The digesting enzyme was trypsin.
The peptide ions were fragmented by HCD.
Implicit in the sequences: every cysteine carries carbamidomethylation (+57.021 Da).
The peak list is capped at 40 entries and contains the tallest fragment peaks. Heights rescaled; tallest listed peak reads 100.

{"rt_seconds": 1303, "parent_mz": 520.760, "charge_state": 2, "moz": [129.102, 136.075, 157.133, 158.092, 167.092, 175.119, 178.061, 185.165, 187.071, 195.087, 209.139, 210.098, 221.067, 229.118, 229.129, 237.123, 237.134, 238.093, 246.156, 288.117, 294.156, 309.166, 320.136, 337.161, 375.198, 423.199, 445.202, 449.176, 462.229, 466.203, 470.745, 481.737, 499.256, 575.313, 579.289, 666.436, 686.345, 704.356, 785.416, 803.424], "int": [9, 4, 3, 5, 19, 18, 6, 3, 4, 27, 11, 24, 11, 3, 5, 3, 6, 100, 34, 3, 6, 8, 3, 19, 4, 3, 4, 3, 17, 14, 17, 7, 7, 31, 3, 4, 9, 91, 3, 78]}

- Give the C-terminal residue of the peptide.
  Arginine, symbol R.

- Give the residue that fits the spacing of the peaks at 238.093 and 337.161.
  Gap of 99.068 observed, consistent with residue mass 99.068 for valine (V).

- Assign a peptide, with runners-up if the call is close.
  (carb)-GHVELSEAR
Reliability: firm, 99%

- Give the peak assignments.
  m/z 175.119: y1
m/z 246.156: y2
m/z 375.198: y3
m/z 462.229: y4
m/z 575.313: y5
m/z 704.356: y6
m/z 803.424: y7
m/z 470.745: y8²⁺
m/z 238.093: b2
m/z 337.161: b3
m/z 466.203: b4
m/z 579.289: b5
m/z 158.092: y1-NH3
m/z 229.129: y2-NH3
m/z 445.202: y4-NH3
m/z 686.345: y6-H2O
m/z 785.416: y7-H2O
m/z 210.098: a2
m/z 309.166: a3
m/z 209.139: internal HV-CO
m/z 229.118: internal VE
m/z 237.134: internal HV
m/z 288.117: internal SEA

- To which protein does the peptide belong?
  Zinc finger CCCH-type antiviral protein 1-like (ZC3HAV1L, Q96H79), residues 28 to 36.